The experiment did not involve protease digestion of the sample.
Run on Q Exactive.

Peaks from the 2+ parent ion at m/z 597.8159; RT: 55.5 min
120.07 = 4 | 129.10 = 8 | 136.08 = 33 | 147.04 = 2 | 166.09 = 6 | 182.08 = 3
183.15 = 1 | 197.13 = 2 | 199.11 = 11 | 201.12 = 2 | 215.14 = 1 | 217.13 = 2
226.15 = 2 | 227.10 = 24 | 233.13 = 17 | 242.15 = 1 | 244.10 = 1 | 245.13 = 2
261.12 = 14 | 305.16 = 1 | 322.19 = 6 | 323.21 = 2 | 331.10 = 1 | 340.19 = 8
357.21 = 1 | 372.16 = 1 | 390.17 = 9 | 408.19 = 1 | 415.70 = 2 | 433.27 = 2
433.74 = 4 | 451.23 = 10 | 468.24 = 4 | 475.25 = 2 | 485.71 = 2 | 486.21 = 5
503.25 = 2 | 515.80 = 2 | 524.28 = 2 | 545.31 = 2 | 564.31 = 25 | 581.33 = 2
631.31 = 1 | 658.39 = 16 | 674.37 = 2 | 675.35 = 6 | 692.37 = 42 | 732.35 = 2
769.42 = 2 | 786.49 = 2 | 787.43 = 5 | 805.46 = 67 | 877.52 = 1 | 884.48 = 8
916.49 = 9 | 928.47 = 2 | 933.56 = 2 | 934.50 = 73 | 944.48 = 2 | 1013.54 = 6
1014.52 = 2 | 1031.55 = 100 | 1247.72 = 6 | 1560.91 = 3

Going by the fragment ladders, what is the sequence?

For precursor m/z 597.8159 and charge 2+: neutral mass 1193.617 Da.

y ladder (C-terminus first), start = water + proton (19.018):
y1 166.09: +147.07 = F
y2 322.19: +156.10 = R
y3 451.23: +129.04 = E
y4 564.31: +113.08 = L/I
y5 692.37: +128.06 = Q
y6 805.46: +113.09 = L/I
y7 934.50: +129.04 = E
y8 1031.55: +97.05 = P
Difference between MH+ and the last y ion: 163.07 = Y

b ions in order from the N-terminus, measured from a proton (1.007):
b2 261.12: +260.11 = a gap (could be L/I + M(+15.99), or P + Y, in either order)
b3 390.17: +129.05 = E
b4 503.25: +113.08 = L/I
b5 631.31: +128.06 = Q

The matching peptide is YPELQIERF; 1193.608 Da is its calculated mass. The masses do not tell L from I, so that choice is not read from the ladders.

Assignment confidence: very strong
Annotated peaks:
y8 1031.55
y7 934.50
y6 805.46
y5 692.37
imm(Y) 136.08
y4 564.31
int. PE 227.10
a2 233.13
b2 261.12
int. PE-CO 199.11
y3 451.23
b3 390.17
y7-H2O 916.49
int. PEL 340.19
y8-H2O 1013.54
y1 166.09
y2 322.19
y5-NH3 675.35
int. PELQ 468.24
a4 475.25
y8-NH3 1014.52
b4 503.25
int. PELQI 581.33
y5-H2O 674.37
int. LQ 242.15
y2-NH3 305.16
b5 631.31